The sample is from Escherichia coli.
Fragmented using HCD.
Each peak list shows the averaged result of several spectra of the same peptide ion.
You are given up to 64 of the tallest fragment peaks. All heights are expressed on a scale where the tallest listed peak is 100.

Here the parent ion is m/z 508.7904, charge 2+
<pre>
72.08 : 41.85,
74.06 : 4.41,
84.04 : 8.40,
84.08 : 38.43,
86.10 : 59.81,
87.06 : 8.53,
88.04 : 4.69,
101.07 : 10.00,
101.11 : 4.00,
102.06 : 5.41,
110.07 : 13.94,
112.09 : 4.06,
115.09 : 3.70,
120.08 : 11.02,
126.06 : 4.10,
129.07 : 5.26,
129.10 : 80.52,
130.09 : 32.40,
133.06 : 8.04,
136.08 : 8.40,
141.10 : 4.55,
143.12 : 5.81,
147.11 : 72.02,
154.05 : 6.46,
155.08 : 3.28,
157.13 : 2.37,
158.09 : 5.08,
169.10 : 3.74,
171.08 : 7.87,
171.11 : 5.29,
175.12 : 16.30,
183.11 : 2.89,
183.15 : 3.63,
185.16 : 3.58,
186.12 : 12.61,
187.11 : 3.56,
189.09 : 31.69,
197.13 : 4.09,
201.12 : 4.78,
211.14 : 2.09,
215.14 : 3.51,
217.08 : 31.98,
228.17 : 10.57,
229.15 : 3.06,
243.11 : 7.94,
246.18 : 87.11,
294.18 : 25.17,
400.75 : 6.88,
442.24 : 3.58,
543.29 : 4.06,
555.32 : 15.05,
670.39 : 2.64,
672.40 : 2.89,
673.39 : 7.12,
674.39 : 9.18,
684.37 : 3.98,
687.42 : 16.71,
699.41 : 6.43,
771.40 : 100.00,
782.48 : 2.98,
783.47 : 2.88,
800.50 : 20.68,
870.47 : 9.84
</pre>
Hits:
#1 SEIGRLDVK, probability 99%
Modified residues: none | Elemental formula: C43H77N13O15 | Monoisotopic mass: 1015.5662 Da | Explained intensity: 74% | Bonds covered: 5 of 8 | Taxon: Escherichia coli | Order taken from the database: S1-E2, G4-R5, L6-D7
Marked peaks:
<pre>
72.08 : 41.85 <immonium V>,
74.06 : 4.41 <unassigned>,
84.04 : 8.40 <immonium E-H2O>,
84.08 : 38.43 <immonium K-NH3>,
86.10 : 59.81 <immonium L/I>,
87.06 : 8.53 <unassigned>,
88.04 : 4.69 <immonium D>,
101.07 : 10.00 <unassigned>,
101.11 : 4.00 <immonium K>,
102.06 : 5.41 <immonium E>,
110.07 : 13.94 <unassigned>,
112.09 : 4.06 <immonium R-NH3>,
115.09 : 3.70 <unassigned>,
120.08 : 11.02 <unassigned>,
126.06 : 4.10 <unassigned>,
129.07 : 5.26 <unassigned>,
129.10 : 80.52 <y(1)-H2O>,
130.09 : 32.40 <y(1)-NH3>,
133.06 : 8.04 <unassigned>,
136.08 : 8.40 <unassigned>,
141.10 : 4.55 <unassigned>,
143.12 : 5.81 <int IG-CO>,
147.11 : 72.02 <y(1)>,
154.05 : 6.46 <unassigned>,
155.08 : 3.28 <unassigned>,
157.13 : 2.37 <unassigned>,
158.09 : 5.08 <unassigned>,
169.10 : 3.74 <unassigned>,
171.08 : 7.87 <unassigned>,
171.11 : 5.29 <int IG>,
175.12 : 16.30 <unassigned>,
183.11 : 2.89 <unassigned>,
183.15 : 3.63 <unassigned>,
185.16 : 3.58 <unassigned>,
186.12 : 12.61 <unassigned>,
187.11 : 3.56 <unassigned>,
189.09 : 31.69 <a(2)>,
197.13 : 4.09 <unassigned>,
201.12 : 4.78 <unassigned>,
211.14 : 2.09 <unassigned>,
215.14 : 3.51 <unassigned>,
217.08 : 31.98 <b(2)>,
228.17 : 10.57 <y(2)-H2O>,
229.15 : 3.06 <y(2)-NH3>,
243.11 : 7.94 <unassigned>,
246.18 : 87.11 <y(2)>,
294.18 : 25.17 <unassigned>,
400.75 : 6.88 <y(7)++>,
442.24 : 3.58 <int GRLD>,
543.29 : 4.06 <b(5)>,
555.32 : 15.05 <unassigned>,
670.39 : 2.64 <y(6)-NH3>,
672.40 : 2.89 <unassigned>,
673.39 : 7.12 <unassigned>,
674.39 : 9.18 <unassigned>,
684.37 : 3.98 <unassigned>,
687.42 : 16.71 <y(6)>,
699.41 : 6.43 <unassigned>,
771.40 : 100.00 <b(7)>,
782.48 : 2.98 <y(7)-H2O>,
783.47 : 2.88 <y(7)-NH3>,
800.50 : 20.68 <y(7)>,
870.47 : 9.84 <b(8)>
</pre>